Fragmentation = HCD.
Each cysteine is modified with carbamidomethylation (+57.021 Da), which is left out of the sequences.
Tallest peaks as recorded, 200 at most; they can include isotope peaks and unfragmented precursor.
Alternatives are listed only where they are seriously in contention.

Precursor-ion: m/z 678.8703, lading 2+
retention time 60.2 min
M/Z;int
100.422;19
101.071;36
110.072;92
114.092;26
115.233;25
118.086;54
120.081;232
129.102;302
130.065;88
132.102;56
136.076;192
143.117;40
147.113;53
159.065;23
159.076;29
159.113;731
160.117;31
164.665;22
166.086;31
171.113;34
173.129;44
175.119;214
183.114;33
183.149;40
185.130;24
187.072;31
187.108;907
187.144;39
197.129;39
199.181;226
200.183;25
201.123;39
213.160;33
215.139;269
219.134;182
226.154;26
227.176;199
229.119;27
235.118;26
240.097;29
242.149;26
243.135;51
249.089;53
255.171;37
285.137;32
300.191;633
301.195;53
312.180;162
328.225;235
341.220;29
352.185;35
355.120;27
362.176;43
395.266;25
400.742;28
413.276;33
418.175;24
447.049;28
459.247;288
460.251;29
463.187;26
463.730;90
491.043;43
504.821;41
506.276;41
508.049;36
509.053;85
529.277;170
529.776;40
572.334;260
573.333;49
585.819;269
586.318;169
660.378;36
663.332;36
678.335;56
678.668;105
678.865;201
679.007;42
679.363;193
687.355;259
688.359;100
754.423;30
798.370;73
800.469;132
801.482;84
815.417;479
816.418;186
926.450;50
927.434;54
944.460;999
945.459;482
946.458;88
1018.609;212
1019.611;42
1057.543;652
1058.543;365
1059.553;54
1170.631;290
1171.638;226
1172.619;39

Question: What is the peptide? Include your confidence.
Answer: SVLLEQDIFHR (confidence 99%)

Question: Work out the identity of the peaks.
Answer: 175.12 (y1), 312.18 (y2), 459.25 (y3), 572.33 (y4), 687.36 (y5), 815.42 (y6), 944.46 (y7), 1057.54 (y8), 529.28 (y8^2), 1170.63 (y9), 585.82 (y9^2), 187.11 (b2), 300.19 (b3), 413.28 (b4), 926.45 (y7-18), 927.43 (y7-17), 463.73 (y7-18^2), 395.27 (b4-18), 159.11 (a2), 678.87 (parent^2), 199.18 (internal LL-28), 201.12 (internal DI-28), 213.16 (internal VL), 215.14 (internal LE-28), 227.18 (internal LL), 229.12 (internal DI), 243.14 (internal LE), 285.14 (internal FH), 101.07 (imm Q), 110.07 (imm H), 120.08 (imm F), 160.12 (a2 M+1), 200.18 (internal LL-28 M+1), 301.20 (b3 M+1), 460.25 (y3 M+1), 529.78 (y8^2 M+1), 573.33 (y4 M+1), 586.32 (y9^2 M+1), 679.36 (parent^2 M+1), 688.36 (y5 M+1), 816.42 (y6 M+1), 945.46 (y7 M+1), 946.46 (y7 M+2), 1058.54 (y8 M+1), 1059.55 (y8 M+2), 1171.64 (y9 M+1)

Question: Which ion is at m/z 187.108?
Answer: The signal at m/z 187.108 corresponds to b2, namely the first 2 residues (SV), charge 1+.